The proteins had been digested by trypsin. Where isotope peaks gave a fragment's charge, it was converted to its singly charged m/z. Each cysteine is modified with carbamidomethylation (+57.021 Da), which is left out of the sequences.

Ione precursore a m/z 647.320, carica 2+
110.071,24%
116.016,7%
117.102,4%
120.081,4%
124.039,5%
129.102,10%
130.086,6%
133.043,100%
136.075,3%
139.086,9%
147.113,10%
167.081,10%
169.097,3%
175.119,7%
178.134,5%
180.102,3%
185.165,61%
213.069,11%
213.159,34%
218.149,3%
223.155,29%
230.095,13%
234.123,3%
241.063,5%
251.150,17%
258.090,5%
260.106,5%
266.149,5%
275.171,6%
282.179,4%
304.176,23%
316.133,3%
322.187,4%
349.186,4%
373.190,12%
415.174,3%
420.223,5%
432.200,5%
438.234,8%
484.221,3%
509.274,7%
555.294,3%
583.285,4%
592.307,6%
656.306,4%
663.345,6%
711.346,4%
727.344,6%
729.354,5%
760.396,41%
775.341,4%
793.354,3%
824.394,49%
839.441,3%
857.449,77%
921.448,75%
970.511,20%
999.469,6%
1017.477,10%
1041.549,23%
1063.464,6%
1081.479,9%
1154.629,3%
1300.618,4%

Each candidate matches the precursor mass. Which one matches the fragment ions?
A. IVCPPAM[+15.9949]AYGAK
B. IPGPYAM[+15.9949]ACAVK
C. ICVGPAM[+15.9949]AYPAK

The answer is A. Matching the b and y ions to the spectrum gives 12 for A, 1 for B and 4 for C.

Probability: 99%
Ions assigned:
147.113: y_1
218.149: y_2
275.171: y_3
438.234: y_4
509.274: y_5
656.306: y_6
727.344: y_7
824.394: y_8
921.448: y_9
1081.479: y_10
213.159: b_2
373.190: b_3
129.102: y_1-H2O
130.086: y_1-NH3
420.223: y_4-H2O
592.307: y_6-CH4SO
663.345: y_7-CH4SO
760.396: y_8-CH4SO
857.449: y_9-CH4SO
1017.477: y_10-CH4SO
185.165: a_2
266.149: PPA internal
316.133: PAM[+15.9949] internal
484.221: PPAM[+15.9949]A internal
133.043: imm(C(cam))
136.075: imm(Y)